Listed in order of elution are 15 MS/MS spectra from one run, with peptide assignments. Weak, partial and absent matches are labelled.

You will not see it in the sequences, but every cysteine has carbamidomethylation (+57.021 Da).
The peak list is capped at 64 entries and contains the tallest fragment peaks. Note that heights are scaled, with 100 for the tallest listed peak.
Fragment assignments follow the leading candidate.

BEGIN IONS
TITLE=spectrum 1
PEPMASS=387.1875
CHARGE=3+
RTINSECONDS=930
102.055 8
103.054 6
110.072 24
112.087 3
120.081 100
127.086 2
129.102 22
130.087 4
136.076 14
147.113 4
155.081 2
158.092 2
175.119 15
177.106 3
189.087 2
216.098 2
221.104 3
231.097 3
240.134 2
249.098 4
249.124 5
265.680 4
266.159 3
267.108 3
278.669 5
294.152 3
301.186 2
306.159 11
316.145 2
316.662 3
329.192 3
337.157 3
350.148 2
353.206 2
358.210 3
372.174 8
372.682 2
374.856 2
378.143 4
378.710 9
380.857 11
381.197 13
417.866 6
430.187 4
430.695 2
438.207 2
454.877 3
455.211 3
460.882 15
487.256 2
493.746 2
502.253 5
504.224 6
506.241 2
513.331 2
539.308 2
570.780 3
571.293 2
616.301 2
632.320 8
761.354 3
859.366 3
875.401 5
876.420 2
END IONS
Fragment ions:
- 147.113: y1
- 301.186: y3
- 358.210: y4
- 487.256: y5
- 616.301: y6
- 381.197: b3
- 337.157: b5^2
- 859.366: b7
- 430.187: b7^2
- 129.102: y1-H2O
- 130.087: y1-NH3
- 761.354: y7-H2O
- 353.206: a3
- 102.055: imm. E
- 110.072: imm. H
- 112.087: imm. R-NH3
- 136.076: imm. Y
Peptide matches:
* RSHYEEGPGK 99%
Mass error: -1.0 ppm
Species: Mus musculus
Precursor neutral mass: 1158.541 Da

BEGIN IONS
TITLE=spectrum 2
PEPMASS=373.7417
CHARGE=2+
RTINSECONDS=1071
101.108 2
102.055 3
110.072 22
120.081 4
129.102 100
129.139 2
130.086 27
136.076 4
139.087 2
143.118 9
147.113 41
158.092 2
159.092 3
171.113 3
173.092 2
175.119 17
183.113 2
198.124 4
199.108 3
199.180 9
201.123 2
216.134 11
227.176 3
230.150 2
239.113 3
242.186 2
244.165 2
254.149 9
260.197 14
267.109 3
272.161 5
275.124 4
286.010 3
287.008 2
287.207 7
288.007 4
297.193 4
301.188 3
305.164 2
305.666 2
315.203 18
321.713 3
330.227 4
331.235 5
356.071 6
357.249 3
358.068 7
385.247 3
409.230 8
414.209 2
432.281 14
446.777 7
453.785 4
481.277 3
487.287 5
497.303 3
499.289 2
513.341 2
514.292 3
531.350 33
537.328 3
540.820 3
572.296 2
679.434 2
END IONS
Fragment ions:
- 147.113: y1
- 260.197: y2
- 331.235: y3
- 432.281: y4
- 531.350: y5
- 330.227: y6^2
- 216.134: b2
- 315.203: b3
- 487.287: b5
- 129.102: y1-H2O
- 130.086: y1-NH3
- 242.186: y2-H2O
- 513.341: y5-H2O
- 321.713: y6-NH3^2
- 198.124: b2-H2O
- 199.108: b2-NH3
- 297.193: b3-H2O
- 287.207: a3
- 254.149: VTA-H2O internal
- 272.161: VTA internal
- 385.247: VTAI internal
- 101.108: imm. K
Peptide matches:
* SKVTAIK 99%
Mass error: -1.3 ppm
Species: Mus musculus
Precursor neutral mass: 745.469 Da

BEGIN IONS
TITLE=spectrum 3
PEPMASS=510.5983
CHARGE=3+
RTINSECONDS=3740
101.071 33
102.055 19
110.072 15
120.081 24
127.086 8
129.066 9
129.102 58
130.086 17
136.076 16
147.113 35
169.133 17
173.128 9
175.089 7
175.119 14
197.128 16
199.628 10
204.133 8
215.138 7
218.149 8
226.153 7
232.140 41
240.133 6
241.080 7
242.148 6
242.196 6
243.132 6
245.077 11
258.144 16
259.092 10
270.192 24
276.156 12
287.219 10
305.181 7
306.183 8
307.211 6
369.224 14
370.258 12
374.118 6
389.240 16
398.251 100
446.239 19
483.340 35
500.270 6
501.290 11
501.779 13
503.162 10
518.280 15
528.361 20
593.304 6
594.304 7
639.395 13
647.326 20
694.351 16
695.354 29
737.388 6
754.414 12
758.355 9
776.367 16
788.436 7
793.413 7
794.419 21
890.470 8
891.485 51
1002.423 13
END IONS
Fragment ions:
- 147.113: y1
- 276.156: y2
- 389.240: y3
- 518.280: y4
- 647.326: y5
- 776.367: y6
- 270.192: b2
- 398.251: b3
- 199.628: b3^2
- 639.395: b5
- 754.414: b6
- 129.102: y1-H2O
- 130.086: y1-NH3
- 258.144: y2-H2O
- 500.270: y4-H2O
- 758.355: y6-H2O
- 1002.423: y8-NH3
- 127.086: b2-NH3^2
- 737.388: b6-NH3
- 242.196: a2
- 370.258: a3
- 374.118: DEE internal
- 503.162: DEEE internal
- 101.071: imm. Q
- 102.055: imm. E
Peptide matches:
* RIQLQDEEELEK 99%
Mass error: -0.2 ppm
Species: Mus musculus
Precursor neutral mass: 1528.773 Da

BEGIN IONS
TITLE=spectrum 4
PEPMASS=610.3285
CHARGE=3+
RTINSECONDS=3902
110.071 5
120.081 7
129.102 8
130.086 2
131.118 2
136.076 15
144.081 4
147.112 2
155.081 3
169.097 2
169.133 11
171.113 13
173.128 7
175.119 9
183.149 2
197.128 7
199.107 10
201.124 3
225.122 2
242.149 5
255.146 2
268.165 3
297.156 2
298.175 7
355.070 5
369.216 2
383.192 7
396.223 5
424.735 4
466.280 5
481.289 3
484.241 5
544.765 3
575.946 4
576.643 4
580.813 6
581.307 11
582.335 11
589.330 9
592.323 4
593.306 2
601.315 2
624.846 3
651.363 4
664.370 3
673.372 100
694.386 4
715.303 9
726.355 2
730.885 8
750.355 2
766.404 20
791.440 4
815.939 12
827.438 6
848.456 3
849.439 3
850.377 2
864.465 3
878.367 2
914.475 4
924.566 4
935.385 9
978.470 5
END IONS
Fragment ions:
- 175.119: y1
- 827.438: y7
- 589.330: y10^2
- 624.846: y11^2
- 673.372: y12^2
- 730.885: y13^2
- 766.404: y14^2
- 815.939: y15^2
- 864.465: y16^2
- 576.643: y16^3
- 199.107: b2
- 298.175: b3
- 369.216: b4
- 484.241: b5
- 255.146: y2-NH3
- 580.813: y10-NH3^2
- 664.370: y12-H2O^2
- 171.113: a2
- 169.097: PA internal
- 169.133: PV-CO internal
- 197.128: PV internal
- 268.165: PVA internal
- 383.192: PVAD internal
- 136.076: imm. Y
Peptide matches:
* TPVADPAPPRPPPYTPR 99%
Mass error: +0.3 ppm
Species: Mus musculus
Precursor neutral mass: 1827.964 Da

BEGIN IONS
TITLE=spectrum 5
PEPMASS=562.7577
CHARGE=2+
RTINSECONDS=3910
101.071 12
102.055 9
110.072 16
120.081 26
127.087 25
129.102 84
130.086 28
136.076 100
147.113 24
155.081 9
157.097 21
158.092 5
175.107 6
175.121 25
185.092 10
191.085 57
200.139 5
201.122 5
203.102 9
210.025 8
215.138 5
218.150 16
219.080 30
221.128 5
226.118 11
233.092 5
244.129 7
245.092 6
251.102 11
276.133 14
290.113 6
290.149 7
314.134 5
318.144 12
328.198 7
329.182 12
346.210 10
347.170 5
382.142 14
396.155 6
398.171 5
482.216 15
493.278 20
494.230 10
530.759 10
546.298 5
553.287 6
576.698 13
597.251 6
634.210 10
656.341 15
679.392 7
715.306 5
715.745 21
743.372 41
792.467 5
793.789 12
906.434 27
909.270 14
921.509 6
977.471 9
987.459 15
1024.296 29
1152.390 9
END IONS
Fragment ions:
- 147.113: y1
- 218.150: y2
- 346.210: y3
- 493.278: y4
- 656.341: y5
- 743.372: y6
- 906.434: y7
- 977.471: y8
- 219.080: b2
- 382.142: b3
- 129.102: y1-H2O
- 130.086: y1-NH3
- 200.139: y2-H2O
- 201.122: y2-NH3
- 328.198: y3-H2O
- 329.182: y3-NH3
- 155.081: b2-CH4SO
- 318.144: b3-CH4SO
- 715.306: b6-CH4SO
- 191.085: a2
- 530.759: parent-CH4SO^2
- 233.092: YS-H2O internal
- 251.102: YS internal
- 276.133: FQ internal
- 347.170: FQA internal
- 398.171: SYF internal
- 101.071: imm. Q
- 120.081: imm. F
- 136.076: imm. Y
Peptide matches:
* M(+15.99)AYSYFQAK 99%
Mass error: +0.0 ppm
Species: Mus musculus
Precursor neutral mass: 1123.501 Da

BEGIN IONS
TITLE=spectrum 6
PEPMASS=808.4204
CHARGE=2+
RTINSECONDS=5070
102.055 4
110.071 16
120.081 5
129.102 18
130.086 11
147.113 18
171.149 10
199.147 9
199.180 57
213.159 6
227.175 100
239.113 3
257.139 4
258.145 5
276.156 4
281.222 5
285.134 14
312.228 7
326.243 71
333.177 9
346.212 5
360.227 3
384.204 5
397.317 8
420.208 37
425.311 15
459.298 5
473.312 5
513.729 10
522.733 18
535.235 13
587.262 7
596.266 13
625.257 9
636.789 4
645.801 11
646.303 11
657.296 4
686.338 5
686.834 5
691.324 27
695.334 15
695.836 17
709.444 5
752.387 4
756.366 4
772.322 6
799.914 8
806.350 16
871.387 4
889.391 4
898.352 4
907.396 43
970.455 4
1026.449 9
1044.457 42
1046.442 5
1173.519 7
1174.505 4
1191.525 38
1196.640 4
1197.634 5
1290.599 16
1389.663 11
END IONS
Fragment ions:
- 147.113: y1
- 276.156: y2
- 333.177: y3
- 420.208: y4
- 535.235: y5
- 691.324: y7
- 806.350: y8
- 907.396: y9
- 1044.457: y10
- 522.733: y10^2
- 1191.525: y11
- 596.266: y11^2
- 1290.599: y12
- 645.801: y12^2
- 1389.663: y13
- 695.334: y13^2
- 227.175: b2
- 326.243: b3
- 425.311: b4
- 709.444: b6
- 1196.640: b11
- 129.102: y1-H2O
- 130.086: y1-NH3
- 258.145: y2-H2O
- 889.391: y9-H2O
- 1026.449: y10-H2O
- 513.729: y10-H2O^2
- 1173.519: y11-H2O
- 1174.505: y11-NH3
- 587.262: y11-H2O^2
- 636.789: y12-H2O^2
- 199.180: a2
- 397.317: a4
- 213.159: IV internal
- 239.113: HT internal
- 257.139: FH-CO internal
- 285.134: FH internal
- 312.228: IVV internal
- 346.212: VVF internal
- 384.204: VFH internal
- 459.298: IVVF internal
- 102.055: imm. E
- 110.071: imm. H
- 120.081: imm. F
- 646.303: y12^2 13C
- 695.836: y13^2 13C
- 1197.634: b11 13C
Peptide matches:
* LIVVFHTDGVDSGEK 99%
Mass error: +0.6 ppm
Species: Mus musculus
Precursor neutral mass: 1614.826 Da

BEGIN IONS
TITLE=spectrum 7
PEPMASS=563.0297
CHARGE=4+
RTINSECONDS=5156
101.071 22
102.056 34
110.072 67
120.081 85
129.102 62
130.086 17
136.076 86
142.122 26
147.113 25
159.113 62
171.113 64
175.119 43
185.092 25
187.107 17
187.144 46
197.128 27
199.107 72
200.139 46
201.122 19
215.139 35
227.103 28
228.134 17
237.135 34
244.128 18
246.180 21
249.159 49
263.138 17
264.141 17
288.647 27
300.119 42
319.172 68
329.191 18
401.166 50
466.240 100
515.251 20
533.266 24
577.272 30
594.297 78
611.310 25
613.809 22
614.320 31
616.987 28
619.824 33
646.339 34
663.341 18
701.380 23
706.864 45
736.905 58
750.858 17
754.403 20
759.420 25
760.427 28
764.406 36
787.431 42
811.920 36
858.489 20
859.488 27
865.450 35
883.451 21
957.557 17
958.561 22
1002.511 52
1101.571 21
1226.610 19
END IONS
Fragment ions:
- 175.119: y1
- 319.172: y3
- 466.240: y4
- 594.297: y5
- 764.406: y7
- 865.450: y8
- 1002.511: y9
- 1101.571: y10
- 619.824: y11^2
- 754.403: y14^2
- 199.107: b2
- 401.166: b4
- 577.272: y5-NH3
- 288.647: y5-H2O^2
- 611.310: y11-NH3^2
- 171.113: a2
- 300.119: PSD internal
- 101.071: imm. Q
- 102.056: imm. E
- 110.072: imm. H
- 120.081: imm. F
Peptide matches:
* TPSDPENGLVHVHTGIQFGSR with an M+1 precursor 90%
Precursor neutral mass: 2248.090 Da (M+1 peak)

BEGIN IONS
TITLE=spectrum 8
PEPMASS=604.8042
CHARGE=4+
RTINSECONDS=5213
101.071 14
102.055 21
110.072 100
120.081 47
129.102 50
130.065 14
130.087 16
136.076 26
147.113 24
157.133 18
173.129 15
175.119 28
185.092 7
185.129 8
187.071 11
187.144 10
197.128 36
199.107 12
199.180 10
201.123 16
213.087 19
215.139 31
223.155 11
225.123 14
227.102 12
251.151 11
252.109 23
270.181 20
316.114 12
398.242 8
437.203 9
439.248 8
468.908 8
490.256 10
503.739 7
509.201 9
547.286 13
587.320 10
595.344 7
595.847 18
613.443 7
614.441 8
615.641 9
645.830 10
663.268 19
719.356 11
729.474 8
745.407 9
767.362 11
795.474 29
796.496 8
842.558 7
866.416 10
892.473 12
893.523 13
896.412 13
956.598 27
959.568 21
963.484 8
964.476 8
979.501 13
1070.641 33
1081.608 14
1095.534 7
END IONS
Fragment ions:
- 147.113: y1
- 745.407: y6
- 892.473: y7
- 490.256: y8^2
- 645.830: y11^2
- 615.641: y16^3
- 719.356: b13^2
- 129.102: y1-H2O
- 130.087: y1-NH3
- 963.484: y17-H2O^2
- 225.123: b2-H2O
- 102.055: a1
- 215.139: a2
- 101.071: imm. Q
- 110.072: imm. H
- 120.081: imm. F
Peptide matches:
* ELETVAAHQFPDVSFSM(+15.99)VHKK 90%
Mass error: -0.7 ppm
Species: Mus musculus
Precursor neutral mass: 2415.188 Da

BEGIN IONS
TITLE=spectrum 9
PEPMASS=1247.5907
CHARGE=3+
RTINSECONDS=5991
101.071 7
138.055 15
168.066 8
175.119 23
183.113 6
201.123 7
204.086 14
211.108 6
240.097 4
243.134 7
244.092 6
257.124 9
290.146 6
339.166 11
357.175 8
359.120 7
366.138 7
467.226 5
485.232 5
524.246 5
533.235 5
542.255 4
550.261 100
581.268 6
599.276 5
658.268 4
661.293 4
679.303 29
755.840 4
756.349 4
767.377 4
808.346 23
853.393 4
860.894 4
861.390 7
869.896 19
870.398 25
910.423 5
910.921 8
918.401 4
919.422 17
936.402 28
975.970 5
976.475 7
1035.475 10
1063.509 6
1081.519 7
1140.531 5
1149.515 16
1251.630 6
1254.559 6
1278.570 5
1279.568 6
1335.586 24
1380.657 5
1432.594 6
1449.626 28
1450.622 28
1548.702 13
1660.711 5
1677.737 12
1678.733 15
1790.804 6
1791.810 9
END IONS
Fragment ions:
- 175.119: y1
- 290.146: y2
- 550.261: y4
- 679.303: y5
- 808.346: y6
- 936.402: y7
- 1035.475: y8
- 1149.515: y9
- 1278.570: y10
- 1335.586: y11
- 1449.626: y12
- 1548.702: y13
- 1677.737: y14
- 1790.804: y15
- 357.175: b3
- 485.232: b4
- 542.255: b5
- 599.276: b6
- 767.377: b8
- 1081.519: b11
- 1251.630: b13
- 1380.657: b14
- 869.896: b17^2
- 919.422: b18^2
- 975.970: b19^2
- 533.235: y4-NH3
- 661.293: y5-H2O
- 918.401: y7-H2O
- 1432.594: y12-NH3
- 1660.711: y14-NH3
- 211.108: b2-H2O
- 339.166: b3-H2O
- 467.226: b4-H2O
- 524.246: b5-H2O
- 581.268: b6-H2O
- 1063.509: b11-H2O
- 860.894: b17-H2O^2
- 861.390: b17-NH3^2
- 910.423: b18-H2O^2
- 910.921: b18-NH3^2
- 201.123: a2
- 243.134: LE internal
- 244.092: EN internal
- 257.124: QQ internal
- 359.120: NED internal
- 101.071: imm. Q
- 870.398: b17^2 13C
- 976.475: b19^2 13C
- 1279.568: y10 13C
- 1450.622: y12 13C
- 1678.733: y14 13C
- 1791.810: y15 13C
Peptide matches:
* EVQQGGPADKAGLENEDVIIEVNGENVQEEPYDR 99%
Mass error: +1.4 ppm
Species: Mus musculus
Precursor neutral mass: 3739.750 Da

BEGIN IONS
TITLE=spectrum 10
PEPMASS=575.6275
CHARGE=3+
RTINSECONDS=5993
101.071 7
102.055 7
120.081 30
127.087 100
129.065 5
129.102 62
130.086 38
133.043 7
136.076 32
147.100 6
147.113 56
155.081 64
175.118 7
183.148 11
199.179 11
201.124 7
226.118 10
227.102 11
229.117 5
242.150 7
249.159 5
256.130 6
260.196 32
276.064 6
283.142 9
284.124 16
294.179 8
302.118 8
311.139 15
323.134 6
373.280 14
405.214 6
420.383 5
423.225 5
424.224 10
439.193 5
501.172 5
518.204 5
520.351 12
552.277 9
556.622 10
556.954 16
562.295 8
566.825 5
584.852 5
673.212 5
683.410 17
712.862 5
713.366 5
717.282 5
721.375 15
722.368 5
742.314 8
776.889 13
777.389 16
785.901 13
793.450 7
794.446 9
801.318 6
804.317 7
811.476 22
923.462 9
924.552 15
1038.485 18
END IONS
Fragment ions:
- 147.113: y1
- 260.196: y2
- 373.280: y3
- 520.351: y4
- 683.410: y5
- 811.476: y6
- 924.552: y7
- 721.375: y11^2
- 785.901: y12^2
- 556.622: y13^3
- 155.081: b2
- 284.124: b3
- 801.318: b7
- 129.102: y1-H2O
- 130.086: y1-NH3
- 794.446: y6-NH3
- 712.862: y11-NH3^2
- 776.889: y12-H2O^2
- 777.389: y12-NH3^2
- 127.087: a2
- 256.130: a3
- 227.102: PE internal
- 242.150: LQ internal
- 276.064: CD internal
- 283.142: YF-CO internal
- 311.139: YF internal
- 405.214: LQY internal
- 424.224: YFL internal
- 518.204: CDNK internal
- 552.277: LQYF internal
- 101.071: imm. Q
- 102.055: imm. E
- 120.081: imm. F
- 133.043: imm. C(cam)
- 136.076: imm. Y
- 556.954: y13^3 13C
- 713.366: y11-NH3^2 13C
Peptide matches:
* GPECDNKLQYFLIK 99%
Mass error: +0.2 ppm
Species: Mus musculus
Precursor neutral mass: 1723.861 Da

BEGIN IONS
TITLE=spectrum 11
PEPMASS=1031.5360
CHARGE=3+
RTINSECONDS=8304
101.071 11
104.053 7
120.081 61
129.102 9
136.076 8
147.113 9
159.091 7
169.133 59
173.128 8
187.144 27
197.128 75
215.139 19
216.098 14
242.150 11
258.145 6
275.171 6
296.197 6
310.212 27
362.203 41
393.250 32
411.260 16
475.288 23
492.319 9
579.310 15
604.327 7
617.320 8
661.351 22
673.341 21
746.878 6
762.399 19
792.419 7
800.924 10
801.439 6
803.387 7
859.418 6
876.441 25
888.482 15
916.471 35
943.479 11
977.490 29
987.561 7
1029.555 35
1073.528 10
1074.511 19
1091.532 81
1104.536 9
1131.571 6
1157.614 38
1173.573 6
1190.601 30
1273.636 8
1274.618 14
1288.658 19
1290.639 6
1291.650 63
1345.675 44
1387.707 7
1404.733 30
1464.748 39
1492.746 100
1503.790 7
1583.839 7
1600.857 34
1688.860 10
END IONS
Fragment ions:
- 147.113: y1
- 275.171: y2
- 362.203: y3
- 475.288: y4
- 604.327: y5
- 661.351: y6
- 762.399: y7
- 876.441: y8
- 977.490: y9
- 1091.532: y10
- 1190.601: y11
- 1291.650: y12
- 1404.733: y13
- 1503.790: y14
- 1600.857: y15
- 800.924: y15^2
- 215.139: b2
- 803.387: b6
- 916.471: b7
- 1029.555: b8
- 1157.614: b9
- 579.310: b9^2
- 1288.658: b10
- 1345.675: b11
- 673.341: b11^2
- 1492.746: b12
- 746.878: b12^2
- 1688.860: b14
- 129.102: y1-H2O
- 258.145: y2-NH3
- 859.418: y8-NH3
- 1073.528: y10-H2O
- 1074.511: y10-NH3
- 1173.573: y11-NH3
- 1273.636: y12-H2O
- 1274.618: y12-NH3
- 1387.707: y13-NH3
- 1583.839: y15-NH3
- 792.419: y15-NH3^2
- 197.128: b2-H2O
- 1464.748: b26-H2O^2
- 187.144: a2
- 888.482: a7
- 216.098: NT internal
- 242.150: LQ internal
- 310.212: PVI internal
- 411.260: PVIT internal
- 101.071: imm. Q
- 104.053: imm. M
- 120.081: imm. F
- 159.091: imm. W
Peptide matches:
* TIMDRWILQMGFPVITVNTNTGEISQK 99%
Mass error: +0.9 ppm
Species: Mus musculus
Precursor neutral mass: 3091.586 Da

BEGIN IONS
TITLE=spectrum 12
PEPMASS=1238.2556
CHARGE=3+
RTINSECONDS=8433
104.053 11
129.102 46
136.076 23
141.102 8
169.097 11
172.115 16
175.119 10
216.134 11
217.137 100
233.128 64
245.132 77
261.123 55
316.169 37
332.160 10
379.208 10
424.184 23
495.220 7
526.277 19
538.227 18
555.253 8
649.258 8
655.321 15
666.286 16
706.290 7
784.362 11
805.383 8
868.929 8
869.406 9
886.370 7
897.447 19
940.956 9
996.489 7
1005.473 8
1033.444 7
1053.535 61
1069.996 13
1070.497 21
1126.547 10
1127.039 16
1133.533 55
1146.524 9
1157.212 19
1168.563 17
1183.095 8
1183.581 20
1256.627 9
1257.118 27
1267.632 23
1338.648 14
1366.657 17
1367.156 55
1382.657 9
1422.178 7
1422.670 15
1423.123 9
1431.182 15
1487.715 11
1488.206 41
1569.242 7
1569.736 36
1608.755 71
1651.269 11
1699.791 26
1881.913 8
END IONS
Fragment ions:
- 175.119: y1
- 379.208: y3
- 526.277: y4
- 655.321: y5
- 784.362: y6
- 897.447: y7
- 1053.535: y9
- 1168.563: y10
- 1267.632: y11
- 1382.657: y12
- 1608.755: y14
- 868.929: y15^2
- 940.956: y17^2
- 1005.473: y18^2
- 1069.996: y19^2
- 1126.547: y20^2
- 1256.627: y22^2
- 1366.657: y24^2
- 1487.715: y26^2
- 1569.242: y27^2
- 245.132: b2
- 316.169: b3
- 1422.178: y25-NH3^2
- 217.137: a2
- 141.102: AP-CO internal
- 169.097: AP internal
- 216.134: SK internal
- 233.128: PY-CO internal
- 261.123: PY internal
- 332.160: APY internal
- 424.184: PYY internal
- 495.220: APYY internal
- 538.227: PYYN internal
- 666.286: PYYNQ internal
- 104.053: imm. M
- 136.076: imm. Y
- 1070.497: y19^2 13C
- 1127.039: y20^2 13C
- 1257.118: y22^2 13C
- 1422.670: y25-NH3^2 13C
Peptide matches:
* MLAPYYNQGYFLIEEGSKPEDVDGVLEEFGFR 99%
Mass error: +0.2 ppm
Species: Mus musculus
Precursor neutral mass: 3711.745 Da

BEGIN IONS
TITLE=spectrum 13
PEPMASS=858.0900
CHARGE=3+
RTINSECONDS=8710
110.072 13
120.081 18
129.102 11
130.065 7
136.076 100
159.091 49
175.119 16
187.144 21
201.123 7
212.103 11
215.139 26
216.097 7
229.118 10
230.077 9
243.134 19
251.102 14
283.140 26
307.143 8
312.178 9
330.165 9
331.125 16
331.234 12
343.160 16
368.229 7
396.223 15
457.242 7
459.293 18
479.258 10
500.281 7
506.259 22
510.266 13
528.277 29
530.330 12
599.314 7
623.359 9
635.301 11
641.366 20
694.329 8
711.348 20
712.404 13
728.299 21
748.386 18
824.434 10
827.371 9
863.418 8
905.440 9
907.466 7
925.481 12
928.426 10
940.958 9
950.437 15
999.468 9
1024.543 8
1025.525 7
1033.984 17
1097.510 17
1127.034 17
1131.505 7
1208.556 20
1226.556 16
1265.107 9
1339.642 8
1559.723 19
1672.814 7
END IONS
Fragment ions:
- 307.143: y2
- 728.299: y6
- 827.371: y7
- 928.426: y8
- 999.468: y9
- 907.466: y16^2
- 1127.034: y21^2
- 129.102: a2
- 343.160: GSPT internal
- 136.076: imm. Y
- 159.091: imm. W
Peptide matches:
* GVYPGSPTSWLVVVMATVGSNYCK 90%
Mass error: -0.8 ppm
Species: Mus musculus
Precursor neutral mass: 2571.248 Da
Probable co-eluting peptide: IEWPNAITIDYTNDLLYWADAHLGYIEFSDLEGHHR, 5+, precursor 858.42. Ions: y1 175.119, b2 243.134, y2 312.178, y4 506.259, y5 635.301, b6 711.348, y6 748.386, b7 824.434, b8 925.481, y8 950.437, y9 1097.510, y10 1226.556, y11 1339.642, y13 1559.723, y14 1672.814

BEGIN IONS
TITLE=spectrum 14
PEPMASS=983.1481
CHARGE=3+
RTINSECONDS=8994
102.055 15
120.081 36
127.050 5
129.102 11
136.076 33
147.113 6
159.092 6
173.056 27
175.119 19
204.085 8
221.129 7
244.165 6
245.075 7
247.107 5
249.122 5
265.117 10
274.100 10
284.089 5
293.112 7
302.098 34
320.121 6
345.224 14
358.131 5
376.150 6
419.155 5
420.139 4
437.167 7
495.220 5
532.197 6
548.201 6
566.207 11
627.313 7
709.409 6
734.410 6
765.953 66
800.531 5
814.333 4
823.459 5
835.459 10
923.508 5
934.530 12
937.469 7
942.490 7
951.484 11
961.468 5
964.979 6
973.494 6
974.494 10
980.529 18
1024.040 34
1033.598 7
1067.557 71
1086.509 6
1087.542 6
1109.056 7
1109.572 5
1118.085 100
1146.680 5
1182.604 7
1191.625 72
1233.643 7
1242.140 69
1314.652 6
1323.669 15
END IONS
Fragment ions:
- 175.119: y1
- 345.224: y3
- 734.410: y6
- 835.459: y7
- 934.530: y8
- 1033.598: y9
- 1146.680: y10
- 709.409: y12^2
- 765.953: y13^2
- 823.459: y14^2
- 923.508: y16^2
- 980.529: y17^2
- 1024.040: y18^2
- 1067.557: y19^2
- 1118.085: y20^2
- 1191.625: y21^2
- 1242.140: y22^2
- 1323.669: y23^2
- 173.056: b2
- 302.098: b3
- 566.207: b5
- 814.333: b7
- 1109.572: y20-NH3^2
- 1182.604: y21-H2O^2
- 1233.643: y22-NH3^2
- 1314.652: y23-H2O^2
- 284.089: b3-H2O
- 548.201: b5-H2O
- 274.100: a3
- 221.129: TF-CO internal
- 245.075: DE internal
- 247.107: YT-H2O internal
- 249.122: TF internal
- 265.117: YT internal
- 293.112: EY internal
- 102.055: imm. E
- 120.081: imm. F
- 136.076: imm. Y
Peptide matches:
* GDEYTFTSSNAEDIRDLVVTFLEGLR 99%
Mass error: -0.8 ppm
Species: Mus musculus
Precursor neutral mass: 2946.422 Da

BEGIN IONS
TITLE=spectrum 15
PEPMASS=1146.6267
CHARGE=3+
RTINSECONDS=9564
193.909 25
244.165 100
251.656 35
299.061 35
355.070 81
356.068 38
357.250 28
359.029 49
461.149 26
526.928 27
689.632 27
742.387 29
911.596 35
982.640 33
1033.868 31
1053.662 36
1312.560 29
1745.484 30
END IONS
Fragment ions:
- 244.165: y2
- 357.250: y3
- 911.596: y9
- 982.640: y10
- 1053.662: y11
- 742.387: b7
Peptide matches:
* TAVELLDVFVGLEADGEELAEAIAAGILGTLLPK 60%
Precursor neutral mass: 3436.858 Da

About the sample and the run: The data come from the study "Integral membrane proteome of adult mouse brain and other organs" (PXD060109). Sample source (organism): Mus musculus. The peptides result from digestion with trypsin.